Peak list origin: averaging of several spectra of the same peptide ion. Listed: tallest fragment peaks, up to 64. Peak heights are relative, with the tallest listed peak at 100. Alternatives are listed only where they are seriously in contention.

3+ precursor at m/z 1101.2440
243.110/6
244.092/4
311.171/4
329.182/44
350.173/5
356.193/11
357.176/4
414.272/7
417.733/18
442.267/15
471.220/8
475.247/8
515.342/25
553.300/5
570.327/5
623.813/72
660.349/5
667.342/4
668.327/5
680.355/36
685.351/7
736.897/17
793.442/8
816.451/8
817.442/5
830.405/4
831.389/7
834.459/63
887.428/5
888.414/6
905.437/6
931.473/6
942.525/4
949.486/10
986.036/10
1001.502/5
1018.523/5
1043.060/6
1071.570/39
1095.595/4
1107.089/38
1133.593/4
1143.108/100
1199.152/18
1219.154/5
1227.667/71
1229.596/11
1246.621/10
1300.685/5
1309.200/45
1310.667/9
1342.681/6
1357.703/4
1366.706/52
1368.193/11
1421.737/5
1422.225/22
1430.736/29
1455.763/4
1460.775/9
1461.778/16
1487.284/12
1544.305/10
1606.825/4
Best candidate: TLNLQDYGIAAGNSANLIILPAEN(+0.98)GFDALRR
P(correct): 0.99
Next best: none close
Molecular formula: C145H233N41O47
Bonds covered: 20 of 30
Protein match: Cytosine deaminase (codA, P25524)
Protein positions: 361-391
Explained peaks:
243.110	int. AGN
244.092	int. QD
311.171	b3-H2O
329.182	b3
356.193	int. NLQ
357.176	int. LQD
414.272	a4
417.733	y7^2+
442.267	b4
471.220	int. NLQD
475.247	y8^2+
515.342	y4
553.300	b5-NH3
570.327	b5
623.813	y11^2+
667.342	b6-H2O
668.327	b6-NH3
680.355	y12^2+
685.351	b6
736.897	y13^2+
793.442	y14^2+
816.451	y7-H2O
817.442	y7-H2O M+1
830.405	b7-H2O
831.389	b7-NH3
834.459	y7
887.428	b8-H2O
888.414	b8-NH3
905.437	b8
931.473	y8-H2O
942.525	y17^2+
949.486	y8
986.036	y18^2+
1001.502	b9-NH3
1018.523	b9
1043.060	y19^2+
1071.570	y20^2+
1107.089	y21^2+
1133.593	y22-H2O^2+
1199.152	y23^2+
1219.154	y24-NH3^2+
1227.667	y24^2+
1229.596	y11-NH3
1246.621	y11
1300.685	y25-NH3^2+
1309.200	y25^2+
1342.681	y12-NH3
1357.703	y26-H2O^2+
1366.706	y26^2+
1421.737	y27-H2O^2+
1422.225	y27-NH3^2+
1430.736	y27^2+
1455.763	y13-NH3
1487.284	y28^2+
1544.305	y29^2+

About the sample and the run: The sample comes from Escherichia coli. The experiment used HCD for fragmentation.